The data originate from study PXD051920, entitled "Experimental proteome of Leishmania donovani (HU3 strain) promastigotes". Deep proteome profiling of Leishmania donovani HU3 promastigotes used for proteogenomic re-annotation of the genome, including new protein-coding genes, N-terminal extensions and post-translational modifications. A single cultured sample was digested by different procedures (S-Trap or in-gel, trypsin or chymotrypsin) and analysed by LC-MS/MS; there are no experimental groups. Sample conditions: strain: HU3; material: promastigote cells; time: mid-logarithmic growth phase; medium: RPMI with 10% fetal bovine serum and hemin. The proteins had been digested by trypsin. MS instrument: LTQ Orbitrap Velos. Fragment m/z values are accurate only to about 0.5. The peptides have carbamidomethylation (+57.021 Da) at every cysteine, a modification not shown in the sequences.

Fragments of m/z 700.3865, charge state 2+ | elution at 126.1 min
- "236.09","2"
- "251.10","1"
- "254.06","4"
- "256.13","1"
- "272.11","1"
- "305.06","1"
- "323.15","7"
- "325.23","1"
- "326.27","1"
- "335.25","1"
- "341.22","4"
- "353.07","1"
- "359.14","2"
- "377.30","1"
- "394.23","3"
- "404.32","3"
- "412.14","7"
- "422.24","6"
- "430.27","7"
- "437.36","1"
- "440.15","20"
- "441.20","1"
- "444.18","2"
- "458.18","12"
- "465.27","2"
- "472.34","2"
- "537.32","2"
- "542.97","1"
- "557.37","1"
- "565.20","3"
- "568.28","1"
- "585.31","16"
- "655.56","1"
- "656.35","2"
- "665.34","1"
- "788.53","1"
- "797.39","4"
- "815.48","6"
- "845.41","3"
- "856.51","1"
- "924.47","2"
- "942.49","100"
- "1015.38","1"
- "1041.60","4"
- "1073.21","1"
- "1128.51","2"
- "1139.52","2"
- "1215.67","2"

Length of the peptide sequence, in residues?
The peptide has 13 residues.

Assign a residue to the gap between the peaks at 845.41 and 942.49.
Taking the difference yields 97.08, in agreement with proline (P), residue mass 97.05.

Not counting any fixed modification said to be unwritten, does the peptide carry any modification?
No, none to report.

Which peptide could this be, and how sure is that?
SPSSVPFLPQVNK - 99%

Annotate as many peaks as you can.
942.49: y8
440.15: b5-18
585.31: y5
458.18: b5
430.27: a5
815.48: b8
254.06: b3-18
797.39: b8-18
1041.60: y9
845.41: y7
1215.67: y11
441.20: b5-18 iso1

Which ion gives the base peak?
It is y8 at m/z 942.49: the last 8 residues (PFLPQVNK), charge 1+.

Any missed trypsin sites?
No missed sites.

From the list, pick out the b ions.
b5 and b8.